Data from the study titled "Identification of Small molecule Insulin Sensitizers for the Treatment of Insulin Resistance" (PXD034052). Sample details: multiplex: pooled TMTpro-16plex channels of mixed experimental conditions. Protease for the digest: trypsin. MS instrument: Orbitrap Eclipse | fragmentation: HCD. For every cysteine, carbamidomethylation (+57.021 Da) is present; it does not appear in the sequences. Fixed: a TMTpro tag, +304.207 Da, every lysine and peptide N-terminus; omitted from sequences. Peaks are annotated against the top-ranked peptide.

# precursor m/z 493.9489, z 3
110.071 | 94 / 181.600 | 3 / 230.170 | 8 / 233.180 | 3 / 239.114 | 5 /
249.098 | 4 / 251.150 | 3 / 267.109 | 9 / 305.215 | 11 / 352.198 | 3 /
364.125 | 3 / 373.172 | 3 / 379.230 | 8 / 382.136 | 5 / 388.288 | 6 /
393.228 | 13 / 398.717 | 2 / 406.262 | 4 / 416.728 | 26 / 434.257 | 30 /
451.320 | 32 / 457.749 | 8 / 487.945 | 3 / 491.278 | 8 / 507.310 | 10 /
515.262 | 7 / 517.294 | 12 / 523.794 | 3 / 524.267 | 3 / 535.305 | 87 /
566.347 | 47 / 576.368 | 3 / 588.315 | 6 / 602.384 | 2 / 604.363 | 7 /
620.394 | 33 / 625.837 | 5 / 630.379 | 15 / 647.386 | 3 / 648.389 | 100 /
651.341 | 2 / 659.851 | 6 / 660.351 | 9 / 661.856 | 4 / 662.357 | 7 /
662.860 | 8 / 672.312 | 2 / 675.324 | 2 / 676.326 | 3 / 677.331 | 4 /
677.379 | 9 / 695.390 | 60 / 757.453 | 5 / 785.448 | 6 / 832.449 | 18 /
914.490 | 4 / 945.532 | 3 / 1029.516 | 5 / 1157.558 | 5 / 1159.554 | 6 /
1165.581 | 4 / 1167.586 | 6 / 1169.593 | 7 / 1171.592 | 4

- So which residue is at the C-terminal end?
  K (lysine).

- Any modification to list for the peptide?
  None.

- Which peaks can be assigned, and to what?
  451.320 [y1 +K]; 566.347 [y2 +D]; 695.390 [y3 +E]; 832.449 [y4 +H]; 416.728 [y4(2+)]; 945.532 [y5 +L]; 523.794 [y6(2+) +T]; 434.257 [b1 +E]; 535.305 [b2 +T]; 648.389 [b3 +L]; 785.448 [b4 +H]; 393.228 [b4(2+)]; 914.490 [b5 +E]; 457.749 [b5(2+)]; 1029.516 [b6 +D]; 515.262 [b6(2+)]; 677.379 [y3-H2O]; 517.294 [b2-H2O]; 630.379 [b3-H2O]; 406.262 [a1]; 507.310 [a2]; 620.394 [a3]; 757.453 [a4]; 487.945 [parent-H2O(3+)]; 239.114 [HE-CO internal]; 249.098 [HE-H2O internal]; 251.150 [LH internal]; 267.109 [HE internal]; 352.198 [TLH internal]; 364.125 [HED-H2O internal]; 382.136 [HED internal]; 110.071 [Imm-H]; 305.215 [whole tag]

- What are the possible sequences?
  ETLHEDK (99%)